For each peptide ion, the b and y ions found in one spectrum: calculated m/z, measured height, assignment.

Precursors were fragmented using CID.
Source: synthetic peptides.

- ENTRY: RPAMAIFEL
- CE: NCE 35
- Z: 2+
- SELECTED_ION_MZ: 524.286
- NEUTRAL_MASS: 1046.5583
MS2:
'254.161': 14 (b2)
'261.145': 55 (y2)
'264.142': 1 (b5++)
'320.684': 10 (b6++)
'325.198': 8 (b3)
'394.218': 105 (b7++)
'408.213': 138 (y3)
'456.239': 35 (b4)
'458.739': 1000 (b8++)
'527.276': 1 (b5)
'592.334': 16 (y5)
'640.360': 333 (b6)
'723.375': 4 (y6)
'787.428': 263 (b7)
'794.412': 7 (y7)
'891.464': 1 (y8)
'916.471': 208 (b8)

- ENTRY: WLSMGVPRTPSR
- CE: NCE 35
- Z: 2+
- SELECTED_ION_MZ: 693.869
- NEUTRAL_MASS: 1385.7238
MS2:
'262.151': 71 (y2)
'300.171': 235 (b2)
'357.206': 404 (y6++)
'359.204': 326 (y3)
'387.203': 367 (b3)
'435.251': 208 (y8++)
'460.251': 403 (y4)
'464.247': 139 (b8++)
'500.771': 170 (y9++)
'518.243': 168 (b4)
'544.287': 805 (y10++)
'563.297': 615 (b10++)
'575.265': 140 (b5)
'600.830': 404 (y11++)
'606.813': 91 (b11++)
'616.353': 87 (y5)
'674.333': 313 (b6)
'713.405': 649 (y6)
'771.386': 49 (b7)
'812.474': 112 (y7)
'869.495': 245 (y8)
'927.487': 355 (b8)
'1000.536': 198 (y9)
'1028.535': 390 (b9)
'1087.568': 285 (y10)
'1125.587': 93 (b10)
'1200.652': 47 (y11)
'1212.619': 1000 (b11)

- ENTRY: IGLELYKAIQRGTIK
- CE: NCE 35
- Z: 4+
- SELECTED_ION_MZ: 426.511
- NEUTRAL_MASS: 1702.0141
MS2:
'147.113': 44 (y1)
'171.113': 266 (b2)
'181.126': 1 (y3++)
'260.197': 8 (y2)
'272.508': 4 (y7+++)
'284.197': 19 (b3)
'287.687': 3 (y5++)
'296.187': 7 (y8+++)
'338.885': 32 (y9+++)
'351.716': 30 (y6++)
'361.245': 3 (y3)
'393.240': 57 (y10+++)
'413.239': 75 (b4)
'418.266': 25 (y4)
'429.259': 1 (b11+++)
'430.935': 206 (y11+++)
'443.777': 193 (y8++)
'444.763': 67 (b8++)
'448.266': 4 (b12+++)
'481.949': 16 (b13+++)
'501.305': 8 (b9++)
'507.825': 165 (y9++)
'519.643': 96 (b14+++)
'526.324': 106 (b5)
'530.651': 329 (y14+++)
'565.334': 3 (b10++)
'574.367': 13 (y5)
'589.356': 291 (y10++)
'643.385': 2 (b11++)
'645.898': 375 (y11++)
'671.896': 7 (b12++)
'689.387': 21 (b6)
'702.426': 81 (y6)
'710.420': 1000 (y12++)
'722.420': 443 (b13++)
'778.962': 2 (b14++)
'815.510': 3 (y7)
'817.482': 8 (b7)
'886.547': 7 (y8)
'888.519': 8 (b8)
'1001.603': 1 (b9)
'1014.642': 2 (y9)
'1129.662': 1 (b10)
'1177.705': 1 (y10)

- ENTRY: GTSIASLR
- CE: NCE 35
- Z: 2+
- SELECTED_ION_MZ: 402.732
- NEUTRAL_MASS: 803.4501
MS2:
'159.076': 141 (b2)
'175.119': 54 (y1)
'246.108': 24 (b3)
'280.182': 4 (y5++)
'288.203': 78 (y2)
'323.698': 256 (y6++)
'359.193': 380 (b4)
'374.222': 15 (y7++)
'375.235': 438 (y3)
'430.230': 221 (b5)
'446.272': 1000 (y4)
'517.262': 47 (b6)
'559.356': 174 (y5)
'630.346': 33 (b7)
'646.388': 542 (y6)

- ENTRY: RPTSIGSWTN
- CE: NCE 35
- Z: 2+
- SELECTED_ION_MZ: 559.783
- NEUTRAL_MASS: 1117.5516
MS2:
'234.108': 333 (y2)
'254.161': 93 (b2)
'278.166': 37 (b5++)
'306.677': 3 (b6++)
'350.193': 19 (b7++)
'355.209': 54 (b3)
'420.188': 230 (y3)
'442.241': 165 (b4)
'443.233': 179 (b8++)
'493.756': 873 (b9++)
'507.220': 97 (y4)
'555.325': 54 (b5)
'564.241': 14 (y5)
'612.346': 177 (b6)
'677.325': 116 (y6)
'699.378': 441 (b7)
'764.357': 64 (y7)
'865.405': 79 (y8)
'885.458': 1000 (b8)
'962.458': 6 (y9)
'986.505': 879 (b9)

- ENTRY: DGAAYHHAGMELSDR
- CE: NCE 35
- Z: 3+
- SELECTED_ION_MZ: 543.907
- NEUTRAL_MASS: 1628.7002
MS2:
'173.056': 95 (b2)
'175.119': 55 (y1)
'189.093': 3 (y3++)
'244.093': 222 (b3)
'290.146': 13 (y2)
'310.156': 5 (y5++)
'315.130': 78 (b4)
'375.676': 19 (y6++)
'376.659': 52 (b7++)
'377.178': 169 (y3)
'404.187': 7 (y7++)
'412.178': 77 (b8++)
'439.705': 66 (y8++)
'440.688': 99 (b9++)
'478.193': 33 (b5)
'490.262': 210 (y4)
'508.235': 221 (y9++)
'570.730': 225 (b11++)
'576.764': 247 (y10++)
'615.252': 25 (b6)
'619.305': 173 (y5)
'627.272': 68 (b12++)
'658.296': 573 (y11++)
'670.788': 31 (b13++)
'693.815': 1000 (y12++)
'728.302': 143 (b14++)
'729.333': 221 (y13++)
'750.345': 65 (y6)
'752.311': 73 (b7)
'757.844': 18 (y14++)
'807.367': 149 (y7)
'823.348': 16 (b8)
'878.404': 90 (y8)
'880.370': 23 (b9)
'1011.410': 10 (b10)
'1015.463': 73 (y9)
'1140.453': 5 (b11)
'1152.521': 1 (y10)

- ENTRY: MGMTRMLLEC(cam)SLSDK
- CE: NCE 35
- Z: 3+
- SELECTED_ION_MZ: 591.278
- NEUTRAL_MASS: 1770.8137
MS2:
'175.090': 14 (y3++)
'189.069': 39 (b2)
'262.140': 25 (y2)
'275.148': 11 (y5++)
'289.133': 12 (b5++)
'320.110': 34 (b3)
'349.172': 112 (y3)
'355.163': 44 (y6++)
'411.195': 91 (b7++)
'419.684': 34 (y7++)
'421.157': 23 (b4)
'462.256': 76 (y4)
'467.737': 117 (b8++)
'476.226': 168 (y8++)
'532.258': 158 (b9++)
'532.768': 158 (y9++)
'549.288': 204 (y5)
'577.258': 93 (b5)
'598.289': 16 (y10++)
'612.274': 67 (b10++)
'655.790': 33 (b11++)
'676.339': 87 (y11++)
'708.299': 61 (b6)
'709.319': 301 (y6)
'712.332': 62 (b12++)
'726.863': 276 (y12++)
'755.848': 96 (b13++)
'792.383': 411 (y13++)
'813.361': 54 (b14++)
'820.894': 795 (y14++)
'821.383': 1000 (b7)
'838.361': 315 (y7)
'934.467': 102 (b8)
'951.445': 196 (y8)
'1063.510': 24 (b9)
'1064.529': 24 (y9)
'1195.570': 3 (y10)
'1351.671': 1 (y11)

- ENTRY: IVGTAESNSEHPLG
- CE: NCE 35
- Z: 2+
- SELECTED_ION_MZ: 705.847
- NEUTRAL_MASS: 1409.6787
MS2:
'213.160': 72 (b2)
'270.181': 56 (b3)
'286.176': 158 (y3)
'371.229': 122 (b4)
'377.180': 10 (y7++)
'423.235': 128 (y4)
'442.266': 106 (b5)
'485.217': 29 (y9++)
'520.736': 41 (y10++)
'552.278': 73 (y5)
'563.262': 57 (b11++)
'571.260': 146 (y11++)
'571.309': 146 (b6)
'599.770': 566 (y12++)
'639.310': 292 (y6)
'649.305': 311 (y13++)
'658.341': 83 (b7)
'668.331': 556 (b13++)
'753.353': 270 (y7)
'772.384': 62 (b8)
'840.385': 740 (y8)
'859.416': 52 (b9)
'969.427': 728 (y9)
'988.458': 75 (b10)
'1040.464': 557 (y10)
'1125.517': 275 (b11)
'1141.512': 164 (y11)
'1198.533': 1000 (y12)
'1222.570': 4 (b12)
'1297.602': 20 (y13)

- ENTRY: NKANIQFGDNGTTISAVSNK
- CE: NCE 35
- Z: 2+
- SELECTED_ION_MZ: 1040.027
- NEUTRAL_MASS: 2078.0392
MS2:
'314.182': 47 (b3)
'348.188': 258 (y3)
'428.225': 86 (b4)
'447.256': 136 (y4)
'489.267': 19 (y10++)
'518.293': 192 (y5)
'541.309': 246 (b5)
'546.288': 11 (y11++)
'580.278': 9 (b11++)
'603.802': 18 (y12++)
'605.325': 608 (y6)
'632.312': 9 (y13++)
'669.368': 172 (b6)
'681.326': 42 (b13++)
'718.409': 153 (y7)
'737.868': 43 (b14++)
'769.876': 23 (y15++)
'781.384': 56 (b15++)
'816.436': 338 (b7)
'816.902': 338 (b16++)
'819.457': 267 (y8)
'826.418': 74 (y16++)
'866.437': 33 (b17++)
'873.458': 61 (b8)
'883.439': 28 (y17++)
'909.953': 50 (b18++)
'918.958': 53 (y18++)
'920.505': 93 (y9)
'977.526': 299 (y10)
'983.005': 149 (y19++)
'988.485': 944 (b9)
'1091.569': 1000 (y11)
'1102.528': 177 (b10)
'1159.549': 45 (b11)
'1206.596': 175 (y12)
'1260.597': 138 (b12)
'1263.618': 832 (y13)
'1361.644': 131 (b13)
'1410.686': 821 (y14)
'1474.729': 478 (b14)
'1538.745': 464 (y15)
'1561.760': 116 (b15)
'1632.798': 171 (b16)
'1651.829': 222 (y16)
'1731.866': 408 (b17)
'1765.871': 271 (y17)
'1818.898': 80 (b18)
'1836.909': 234 (y18)
'1932.941': 15 (b19)

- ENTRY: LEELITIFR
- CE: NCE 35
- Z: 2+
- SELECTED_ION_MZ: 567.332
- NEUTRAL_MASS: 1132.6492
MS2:
'175.119': 47 (y1)
'243.134': 522 (b2)
'322.187': 264 (y2)
'325.205': 46 (y5++)
'372.177': 289 (b3)
'435.271': 319 (y3)
'446.269': 283 (y7++)
'485.261': 578 (b4)
'510.790': 60 (y8++)
'536.319': 1000 (y4)
'598.345': 455 (b5)
'649.403': 466 (y5)
'699.392': 100 (b6)
'762.487': 241 (y6)
'812.476': 64 (b7)
'891.530': 760 (y7)
'959.545': 128 (b8)
'1020.572': 16 (y8)

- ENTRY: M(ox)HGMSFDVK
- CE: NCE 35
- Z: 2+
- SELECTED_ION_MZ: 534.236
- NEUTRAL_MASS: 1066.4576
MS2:
'237.085': 1 (b4++)
'246.181': 554 (y2)
'285.102': 221 (b2)
'298.158': 7 (y5++)
'342.123': 48 (b3)
'354.136': 7 (b6++)
'361.208': 31 (y3)
'392.189': 19 (y7++)
'411.649': 8 (b7++)
'460.718': 68 (y8++)
'461.183': 48 (b8++)
'473.164': 61 (b4)
'508.277': 41 (y4)
'560.196': 17 (b5)
'595.309': 77 (y5)
'707.264': 40 (b6)
'726.349': 90 (y6)
'783.371': 637 (y7)
'822.291': 1000 (b7)
'920.429': 44 (y8)
'921.359': 173 (b8)